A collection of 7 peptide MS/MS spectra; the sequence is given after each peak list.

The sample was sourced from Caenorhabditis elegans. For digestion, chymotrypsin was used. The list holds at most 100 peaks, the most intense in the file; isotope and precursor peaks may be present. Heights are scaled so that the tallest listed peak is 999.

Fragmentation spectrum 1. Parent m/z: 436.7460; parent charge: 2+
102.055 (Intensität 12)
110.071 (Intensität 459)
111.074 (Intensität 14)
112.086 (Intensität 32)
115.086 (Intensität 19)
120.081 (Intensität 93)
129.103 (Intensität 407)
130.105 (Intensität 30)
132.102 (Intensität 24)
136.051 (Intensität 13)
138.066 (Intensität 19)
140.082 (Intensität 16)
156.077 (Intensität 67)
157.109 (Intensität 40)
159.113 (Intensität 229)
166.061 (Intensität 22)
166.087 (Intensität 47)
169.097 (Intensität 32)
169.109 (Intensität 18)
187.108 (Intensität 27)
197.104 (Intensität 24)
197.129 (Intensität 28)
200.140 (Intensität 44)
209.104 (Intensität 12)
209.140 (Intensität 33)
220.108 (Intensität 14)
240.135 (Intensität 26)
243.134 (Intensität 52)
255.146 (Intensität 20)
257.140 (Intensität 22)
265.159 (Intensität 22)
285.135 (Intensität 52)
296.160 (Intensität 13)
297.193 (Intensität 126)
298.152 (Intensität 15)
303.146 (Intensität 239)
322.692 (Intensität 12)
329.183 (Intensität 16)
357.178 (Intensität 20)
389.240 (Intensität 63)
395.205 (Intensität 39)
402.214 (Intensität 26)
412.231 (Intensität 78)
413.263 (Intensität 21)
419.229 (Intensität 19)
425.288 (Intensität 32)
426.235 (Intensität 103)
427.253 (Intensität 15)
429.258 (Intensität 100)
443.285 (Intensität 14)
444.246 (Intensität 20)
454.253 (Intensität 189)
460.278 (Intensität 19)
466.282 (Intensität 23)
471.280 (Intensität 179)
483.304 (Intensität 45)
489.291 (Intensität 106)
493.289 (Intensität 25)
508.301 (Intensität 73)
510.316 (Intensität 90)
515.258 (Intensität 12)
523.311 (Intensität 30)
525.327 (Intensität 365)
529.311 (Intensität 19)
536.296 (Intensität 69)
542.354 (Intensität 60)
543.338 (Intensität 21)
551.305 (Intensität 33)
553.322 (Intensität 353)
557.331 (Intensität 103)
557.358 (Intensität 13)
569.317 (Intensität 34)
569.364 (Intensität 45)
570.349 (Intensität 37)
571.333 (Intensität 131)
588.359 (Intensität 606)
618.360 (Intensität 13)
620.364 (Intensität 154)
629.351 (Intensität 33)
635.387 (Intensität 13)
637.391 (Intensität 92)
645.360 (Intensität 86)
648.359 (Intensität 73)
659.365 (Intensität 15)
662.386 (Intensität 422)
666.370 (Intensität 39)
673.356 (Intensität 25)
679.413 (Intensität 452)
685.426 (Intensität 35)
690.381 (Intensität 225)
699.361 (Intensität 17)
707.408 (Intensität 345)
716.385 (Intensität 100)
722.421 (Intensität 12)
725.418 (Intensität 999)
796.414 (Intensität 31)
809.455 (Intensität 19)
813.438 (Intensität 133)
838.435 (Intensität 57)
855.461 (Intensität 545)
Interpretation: RGTRVHF - high
Matched peaks:
mz,ion
166.087,y1
303.146,y2
402.214,y3
659.365,y5
716.385,y6
471.280,b4
570.349,b5
707.408,b6
285.135,y2-18
699.361,y6-17
197.104,b2-17
298.152,b3-17
454.253,b4-17
553.322,b5-17
690.381,b6-17
443.285,a4
542.354,a5
679.413,a6
110.071,immonium H
112.086,immonium R-17
120.081,immonium F
111.074,immonium H iso1

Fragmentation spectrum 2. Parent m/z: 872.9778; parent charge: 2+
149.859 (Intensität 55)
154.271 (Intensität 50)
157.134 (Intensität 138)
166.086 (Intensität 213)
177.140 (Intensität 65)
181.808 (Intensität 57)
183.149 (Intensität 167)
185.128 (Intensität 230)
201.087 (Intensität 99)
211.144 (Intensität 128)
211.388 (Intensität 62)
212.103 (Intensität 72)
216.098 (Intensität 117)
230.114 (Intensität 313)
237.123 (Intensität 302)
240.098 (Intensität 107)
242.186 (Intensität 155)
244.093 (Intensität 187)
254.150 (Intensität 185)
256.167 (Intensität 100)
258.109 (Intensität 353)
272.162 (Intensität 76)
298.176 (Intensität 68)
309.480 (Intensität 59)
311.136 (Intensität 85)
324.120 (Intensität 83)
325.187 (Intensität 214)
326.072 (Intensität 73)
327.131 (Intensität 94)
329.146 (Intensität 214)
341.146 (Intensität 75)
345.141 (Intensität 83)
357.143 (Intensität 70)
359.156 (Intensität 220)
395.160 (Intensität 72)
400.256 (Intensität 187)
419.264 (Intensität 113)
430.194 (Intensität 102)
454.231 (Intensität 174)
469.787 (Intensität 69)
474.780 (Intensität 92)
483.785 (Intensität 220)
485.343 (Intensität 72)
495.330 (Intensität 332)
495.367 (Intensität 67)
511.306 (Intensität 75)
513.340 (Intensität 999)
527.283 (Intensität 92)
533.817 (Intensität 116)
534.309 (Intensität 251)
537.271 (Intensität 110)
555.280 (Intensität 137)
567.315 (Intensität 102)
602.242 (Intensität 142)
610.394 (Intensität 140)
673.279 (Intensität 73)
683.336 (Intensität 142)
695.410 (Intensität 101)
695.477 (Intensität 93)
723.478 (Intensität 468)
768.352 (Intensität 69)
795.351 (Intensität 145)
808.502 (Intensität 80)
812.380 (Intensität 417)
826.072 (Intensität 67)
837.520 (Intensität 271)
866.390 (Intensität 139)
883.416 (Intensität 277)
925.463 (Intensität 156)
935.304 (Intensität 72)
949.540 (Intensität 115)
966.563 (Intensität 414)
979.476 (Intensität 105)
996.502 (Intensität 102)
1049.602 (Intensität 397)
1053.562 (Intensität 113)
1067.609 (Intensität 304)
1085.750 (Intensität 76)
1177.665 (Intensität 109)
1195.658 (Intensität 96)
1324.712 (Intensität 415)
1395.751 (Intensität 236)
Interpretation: ASIKLPINETQEAIAF - high
Matched peaks:
mz,ion
166.086,y1
237.123,y2
272.162,b3
400.256,b4
513.340,b5
610.394,b6
723.478,b7
837.520,b8
419.264,b8(2+)
966.563,b9
483.785,b9(2+)
1067.609,b10
534.309,b10(2+)
1324.712,b12
1395.751,b13
254.150,b3-18
495.330,b5-18
949.540,b9-17
474.780,b9-18(2+)
1049.602,b10-18
1177.665,b11-18
485.343,a5
157.134,internal AI-28
183.149,internal LP-28
185.128,internal AI
201.087,internal EA
211.144,internal LP
212.103,internal TQ-18
216.098,internal NE-28
230.114,internal TQ
240.098,internal QE-18
242.186,internal IK
244.093,internal NE
256.167,internal AIA
258.109,internal QE
311.136,internal QEA-18
325.187,internal PIN
327.131,internal NET-18
329.146,internal QEA
341.146,internal ETQ-18
345.141,internal NET
359.156,internal ETQ
430.194,internal TQEA
454.231,internal PINE
555.280,internal PINET
683.336,internal PINETQ

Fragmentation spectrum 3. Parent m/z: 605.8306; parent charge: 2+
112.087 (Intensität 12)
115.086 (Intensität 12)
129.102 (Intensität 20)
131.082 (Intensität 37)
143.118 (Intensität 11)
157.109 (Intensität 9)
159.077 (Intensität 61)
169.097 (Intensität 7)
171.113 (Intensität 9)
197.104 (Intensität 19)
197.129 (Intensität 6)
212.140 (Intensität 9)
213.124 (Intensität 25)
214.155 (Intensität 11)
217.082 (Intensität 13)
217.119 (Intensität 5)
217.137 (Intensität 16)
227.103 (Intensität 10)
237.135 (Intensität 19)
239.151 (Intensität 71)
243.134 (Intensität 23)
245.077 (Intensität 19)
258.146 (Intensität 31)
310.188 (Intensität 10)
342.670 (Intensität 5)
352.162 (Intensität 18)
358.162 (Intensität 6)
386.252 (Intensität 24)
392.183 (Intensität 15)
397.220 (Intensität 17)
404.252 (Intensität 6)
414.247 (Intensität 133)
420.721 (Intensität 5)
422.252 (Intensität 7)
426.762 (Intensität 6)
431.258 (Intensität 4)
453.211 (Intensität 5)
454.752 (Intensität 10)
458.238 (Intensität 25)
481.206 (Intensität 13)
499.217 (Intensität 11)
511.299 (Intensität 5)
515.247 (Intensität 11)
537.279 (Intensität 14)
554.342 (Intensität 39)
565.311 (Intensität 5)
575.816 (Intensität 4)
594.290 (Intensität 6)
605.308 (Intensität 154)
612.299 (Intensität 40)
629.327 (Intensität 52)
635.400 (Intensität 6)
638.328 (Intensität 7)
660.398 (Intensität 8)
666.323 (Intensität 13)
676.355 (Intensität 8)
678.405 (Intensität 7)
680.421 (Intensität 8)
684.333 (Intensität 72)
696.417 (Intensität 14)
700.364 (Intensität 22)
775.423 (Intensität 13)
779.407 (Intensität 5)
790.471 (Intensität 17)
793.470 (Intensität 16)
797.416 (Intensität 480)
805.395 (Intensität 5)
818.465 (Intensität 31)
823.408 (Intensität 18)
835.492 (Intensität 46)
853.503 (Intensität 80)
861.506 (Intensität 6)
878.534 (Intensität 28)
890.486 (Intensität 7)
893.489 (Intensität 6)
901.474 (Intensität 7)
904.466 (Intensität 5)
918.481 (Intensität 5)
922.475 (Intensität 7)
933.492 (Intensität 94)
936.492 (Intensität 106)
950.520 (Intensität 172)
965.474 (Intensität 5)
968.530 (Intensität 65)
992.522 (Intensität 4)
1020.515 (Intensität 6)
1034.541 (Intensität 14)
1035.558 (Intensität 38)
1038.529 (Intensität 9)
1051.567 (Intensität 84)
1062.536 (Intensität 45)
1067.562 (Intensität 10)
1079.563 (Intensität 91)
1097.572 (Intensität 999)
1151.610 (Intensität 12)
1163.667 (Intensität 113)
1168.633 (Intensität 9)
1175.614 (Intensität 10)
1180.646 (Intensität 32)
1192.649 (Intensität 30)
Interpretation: SAVRPAPRDEL - high
Matched peaks:
mz,ion
629.327,y5
700.364,y6
797.416,y7
159.077,b2
258.146,b3
414.247,b4
511.299,b5
835.492,b8
950.520,b9
1079.563,b10
243.134,y2-18
358.162,y3-18
515.247,y4-17
612.299,y5-17
779.407,y7-18
936.492,y8-17
1035.558,y9-17
397.220,b4-17
565.311,b6-17
818.465,b8-17
933.492,b9-17
1062.536,b10-17
131.082,a2
386.252,a4
1051.567,a10
143.118,internal AV-28
169.097,internal PA
171.113,internal AV
217.082,internal DE-28
245.077,internal DE
422.252,internal RPAP
537.279,internal PAPRD
666.323,internal PAPRDE
112.087,immonium R-17

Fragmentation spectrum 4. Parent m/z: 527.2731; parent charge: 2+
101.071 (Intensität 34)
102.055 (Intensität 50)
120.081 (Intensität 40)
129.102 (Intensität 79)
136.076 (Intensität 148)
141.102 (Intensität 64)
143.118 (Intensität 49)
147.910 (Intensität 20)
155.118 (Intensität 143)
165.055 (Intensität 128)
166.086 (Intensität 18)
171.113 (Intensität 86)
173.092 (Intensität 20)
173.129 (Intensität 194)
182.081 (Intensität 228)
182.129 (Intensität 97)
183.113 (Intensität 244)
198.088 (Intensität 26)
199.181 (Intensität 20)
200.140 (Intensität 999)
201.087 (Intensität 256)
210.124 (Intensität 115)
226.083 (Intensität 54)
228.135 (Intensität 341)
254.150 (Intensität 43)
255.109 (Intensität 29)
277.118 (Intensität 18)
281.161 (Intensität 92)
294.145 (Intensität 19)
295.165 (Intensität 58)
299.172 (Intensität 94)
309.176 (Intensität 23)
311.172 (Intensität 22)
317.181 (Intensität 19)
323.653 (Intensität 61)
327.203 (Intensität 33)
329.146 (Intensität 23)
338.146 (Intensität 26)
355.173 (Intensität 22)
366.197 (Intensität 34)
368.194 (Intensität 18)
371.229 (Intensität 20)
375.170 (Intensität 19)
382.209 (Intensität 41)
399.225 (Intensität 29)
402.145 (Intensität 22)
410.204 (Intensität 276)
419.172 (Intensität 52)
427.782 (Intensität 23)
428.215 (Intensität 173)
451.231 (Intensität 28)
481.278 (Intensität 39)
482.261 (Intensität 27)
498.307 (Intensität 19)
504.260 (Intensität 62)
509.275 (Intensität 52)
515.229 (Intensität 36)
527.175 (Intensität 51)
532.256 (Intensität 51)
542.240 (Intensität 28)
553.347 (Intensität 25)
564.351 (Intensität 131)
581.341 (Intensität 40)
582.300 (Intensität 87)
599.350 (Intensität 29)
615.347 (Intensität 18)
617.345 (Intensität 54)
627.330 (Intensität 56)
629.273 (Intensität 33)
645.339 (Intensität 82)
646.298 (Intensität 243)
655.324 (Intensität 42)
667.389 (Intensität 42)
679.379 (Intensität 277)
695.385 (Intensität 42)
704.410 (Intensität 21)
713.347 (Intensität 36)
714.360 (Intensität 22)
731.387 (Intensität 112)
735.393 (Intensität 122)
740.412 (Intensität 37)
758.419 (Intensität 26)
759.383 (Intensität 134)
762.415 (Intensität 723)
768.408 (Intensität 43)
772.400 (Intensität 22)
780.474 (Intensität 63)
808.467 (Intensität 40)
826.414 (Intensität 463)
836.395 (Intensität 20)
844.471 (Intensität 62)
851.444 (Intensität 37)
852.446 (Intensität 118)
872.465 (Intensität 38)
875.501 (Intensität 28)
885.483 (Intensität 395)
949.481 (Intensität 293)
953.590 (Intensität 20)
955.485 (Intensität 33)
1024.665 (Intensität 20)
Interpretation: NIM[Oxidation]DRILY - high
Matched peaks:
mz,ion
182.081,y1
295.165,y2
564.351,y4
679.379,y5
826.414,y6
228.135,b2
375.170,b3
646.298,b5
323.653,b5(2+)
759.383,b6
872.465,b7
762.415,y6-64
875.501,y7-64
210.124,b2-18
311.172,b3-64
582.300,b5-64
629.273,b5-17
695.385,b6-64
808.467,b7-64
200.140,a2
731.387,a6
844.471,a7
419.172,internal M[Oxidation]DR
498.307,internal DRIL
532.256,internal IM[Oxidation]DR
136.076,immonium Y

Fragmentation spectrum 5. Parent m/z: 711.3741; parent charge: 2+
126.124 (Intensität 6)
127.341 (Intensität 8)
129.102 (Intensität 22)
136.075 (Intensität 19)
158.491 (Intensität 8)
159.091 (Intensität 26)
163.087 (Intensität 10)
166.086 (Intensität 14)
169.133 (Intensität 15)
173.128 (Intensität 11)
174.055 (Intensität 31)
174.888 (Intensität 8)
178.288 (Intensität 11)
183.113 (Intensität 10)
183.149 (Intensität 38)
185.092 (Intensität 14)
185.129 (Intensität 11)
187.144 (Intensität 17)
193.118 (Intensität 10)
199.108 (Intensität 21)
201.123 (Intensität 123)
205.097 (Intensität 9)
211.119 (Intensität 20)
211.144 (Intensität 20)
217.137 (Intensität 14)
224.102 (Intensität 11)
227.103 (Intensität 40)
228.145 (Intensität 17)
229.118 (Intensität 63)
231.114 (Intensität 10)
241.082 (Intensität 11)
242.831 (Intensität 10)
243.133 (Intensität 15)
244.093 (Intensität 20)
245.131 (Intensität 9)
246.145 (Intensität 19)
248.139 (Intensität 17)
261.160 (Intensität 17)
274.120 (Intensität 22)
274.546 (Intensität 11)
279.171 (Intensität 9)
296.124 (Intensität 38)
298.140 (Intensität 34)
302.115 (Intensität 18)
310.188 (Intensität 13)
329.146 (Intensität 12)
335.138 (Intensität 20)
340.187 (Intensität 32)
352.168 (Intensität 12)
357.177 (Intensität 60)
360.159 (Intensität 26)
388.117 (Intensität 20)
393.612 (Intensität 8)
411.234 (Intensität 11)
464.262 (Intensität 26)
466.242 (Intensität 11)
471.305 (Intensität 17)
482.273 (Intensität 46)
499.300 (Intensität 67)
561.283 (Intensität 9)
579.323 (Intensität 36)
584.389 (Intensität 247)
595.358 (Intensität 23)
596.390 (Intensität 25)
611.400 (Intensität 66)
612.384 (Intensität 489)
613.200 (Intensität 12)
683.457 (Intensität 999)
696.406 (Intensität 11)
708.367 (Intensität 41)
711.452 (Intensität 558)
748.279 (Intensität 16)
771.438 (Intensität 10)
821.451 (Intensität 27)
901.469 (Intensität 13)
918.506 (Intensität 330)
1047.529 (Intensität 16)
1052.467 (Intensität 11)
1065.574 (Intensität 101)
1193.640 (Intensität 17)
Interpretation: DLQFPIEISRGF - high
Matched peaks:
mz,ion
166.086,y1
466.242,y4
579.323,y5
708.367,y6
821.451,y7
411.234,y7(2+)
918.506,y8
1065.574,y9
1193.640,y10
229.118,b2
357.177,b3
205.097,y2-18
201.123,a2
340.187,internal PIE
696.406,internal PIEISR

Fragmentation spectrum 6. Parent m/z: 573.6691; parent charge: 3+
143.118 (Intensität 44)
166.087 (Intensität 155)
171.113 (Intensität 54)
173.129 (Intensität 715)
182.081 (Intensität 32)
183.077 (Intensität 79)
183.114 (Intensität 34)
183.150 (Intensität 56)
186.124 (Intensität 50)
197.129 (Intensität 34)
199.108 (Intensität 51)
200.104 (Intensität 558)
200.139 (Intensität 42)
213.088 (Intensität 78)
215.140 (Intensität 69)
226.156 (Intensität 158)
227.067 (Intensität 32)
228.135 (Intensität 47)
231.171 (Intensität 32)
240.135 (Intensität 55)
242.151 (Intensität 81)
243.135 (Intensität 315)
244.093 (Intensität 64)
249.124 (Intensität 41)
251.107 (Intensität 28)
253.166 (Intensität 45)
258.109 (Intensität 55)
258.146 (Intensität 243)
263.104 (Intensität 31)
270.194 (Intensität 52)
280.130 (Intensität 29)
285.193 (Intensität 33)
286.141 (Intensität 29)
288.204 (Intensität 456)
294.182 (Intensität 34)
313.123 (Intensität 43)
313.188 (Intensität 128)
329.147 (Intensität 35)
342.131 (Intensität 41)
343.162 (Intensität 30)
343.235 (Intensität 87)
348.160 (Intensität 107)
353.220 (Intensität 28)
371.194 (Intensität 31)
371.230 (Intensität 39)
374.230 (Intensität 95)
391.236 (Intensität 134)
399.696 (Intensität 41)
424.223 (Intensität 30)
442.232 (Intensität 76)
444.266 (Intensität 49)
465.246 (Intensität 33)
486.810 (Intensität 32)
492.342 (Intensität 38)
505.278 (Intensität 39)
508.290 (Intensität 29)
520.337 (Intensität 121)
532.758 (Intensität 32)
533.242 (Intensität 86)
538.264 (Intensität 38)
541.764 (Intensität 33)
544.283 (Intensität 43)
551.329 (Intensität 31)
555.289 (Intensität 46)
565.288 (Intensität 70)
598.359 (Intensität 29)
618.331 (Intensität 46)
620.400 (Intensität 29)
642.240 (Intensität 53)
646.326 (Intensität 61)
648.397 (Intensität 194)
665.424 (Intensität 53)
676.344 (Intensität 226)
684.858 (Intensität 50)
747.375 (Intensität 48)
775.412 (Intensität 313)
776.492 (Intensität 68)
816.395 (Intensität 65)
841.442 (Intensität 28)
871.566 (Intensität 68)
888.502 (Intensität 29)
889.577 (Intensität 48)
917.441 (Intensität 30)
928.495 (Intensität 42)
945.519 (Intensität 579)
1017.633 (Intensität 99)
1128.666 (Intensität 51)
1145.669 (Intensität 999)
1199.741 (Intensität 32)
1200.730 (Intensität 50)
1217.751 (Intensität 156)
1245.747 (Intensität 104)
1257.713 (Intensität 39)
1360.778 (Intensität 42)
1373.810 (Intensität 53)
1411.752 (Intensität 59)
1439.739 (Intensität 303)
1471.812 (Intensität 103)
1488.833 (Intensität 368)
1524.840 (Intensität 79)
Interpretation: IRHIQKLQEVQDVL - fairly high
Matched peaks:
mz,ion
231.171,y2
270.194,b2
520.337,b4
648.397,b5
776.492,b6
889.577,b7
1017.633,b8
1245.747,b10
1373.810,b11
1488.833,b12
253.166,b2-17
871.566,b7-18
1128.666,b9-18
1471.812,b12-17
492.342,a4
620.400,a5
1217.751,a10

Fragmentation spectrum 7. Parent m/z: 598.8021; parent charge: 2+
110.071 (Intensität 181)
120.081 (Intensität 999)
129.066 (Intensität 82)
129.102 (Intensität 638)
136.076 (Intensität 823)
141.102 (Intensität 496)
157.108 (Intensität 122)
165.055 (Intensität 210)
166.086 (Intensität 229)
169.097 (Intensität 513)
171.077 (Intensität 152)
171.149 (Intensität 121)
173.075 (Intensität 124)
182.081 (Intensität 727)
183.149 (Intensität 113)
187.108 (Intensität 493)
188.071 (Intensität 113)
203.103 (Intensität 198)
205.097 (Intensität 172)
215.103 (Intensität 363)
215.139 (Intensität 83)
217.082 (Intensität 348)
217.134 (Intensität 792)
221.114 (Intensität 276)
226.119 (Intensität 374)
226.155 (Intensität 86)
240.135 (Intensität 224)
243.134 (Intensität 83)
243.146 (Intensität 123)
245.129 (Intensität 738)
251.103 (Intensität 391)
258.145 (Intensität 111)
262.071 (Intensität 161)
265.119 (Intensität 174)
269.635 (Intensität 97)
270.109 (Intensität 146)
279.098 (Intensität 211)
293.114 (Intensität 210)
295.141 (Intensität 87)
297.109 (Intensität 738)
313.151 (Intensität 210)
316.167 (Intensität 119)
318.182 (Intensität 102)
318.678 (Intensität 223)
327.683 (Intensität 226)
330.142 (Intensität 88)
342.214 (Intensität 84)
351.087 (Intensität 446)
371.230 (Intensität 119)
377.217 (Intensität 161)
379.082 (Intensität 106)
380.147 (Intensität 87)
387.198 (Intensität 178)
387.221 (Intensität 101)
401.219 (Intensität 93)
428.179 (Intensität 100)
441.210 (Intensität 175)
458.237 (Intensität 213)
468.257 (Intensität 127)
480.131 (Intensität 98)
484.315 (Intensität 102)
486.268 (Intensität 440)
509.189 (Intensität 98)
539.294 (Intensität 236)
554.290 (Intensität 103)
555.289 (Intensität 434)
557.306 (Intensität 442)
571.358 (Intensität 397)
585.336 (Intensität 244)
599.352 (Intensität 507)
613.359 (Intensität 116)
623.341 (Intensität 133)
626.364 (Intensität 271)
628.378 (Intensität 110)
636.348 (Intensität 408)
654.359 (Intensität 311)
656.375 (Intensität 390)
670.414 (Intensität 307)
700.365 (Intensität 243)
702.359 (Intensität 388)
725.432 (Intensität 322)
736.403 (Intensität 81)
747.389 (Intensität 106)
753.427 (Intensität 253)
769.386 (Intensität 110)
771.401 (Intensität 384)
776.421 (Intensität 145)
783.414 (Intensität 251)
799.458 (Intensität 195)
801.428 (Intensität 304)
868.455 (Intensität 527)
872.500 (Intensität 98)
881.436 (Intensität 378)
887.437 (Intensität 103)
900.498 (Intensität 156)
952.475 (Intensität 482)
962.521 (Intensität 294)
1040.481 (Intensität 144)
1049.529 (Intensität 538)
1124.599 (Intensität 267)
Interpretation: FPAGSNKVVDY - high
Matched peaks:
mz,ion
182.081,y1
297.109,y2
623.341,y5
881.436,y8
952.475,y9
1049.529,y10
245.129,b2
316.167,b3
702.359,b7
801.428,b8
401.219,b8(2+)
900.498,b9
279.098,y2-18
783.414,b8-18
217.134,a2
872.500,a9
226.119,internal PAG
313.151,internal PAGS
330.142,internal AGSN
342.214,internal NKV
387.198,internal GSNK
555.289,internal PAGSNK
120.081,immonium F
136.076,immonium Y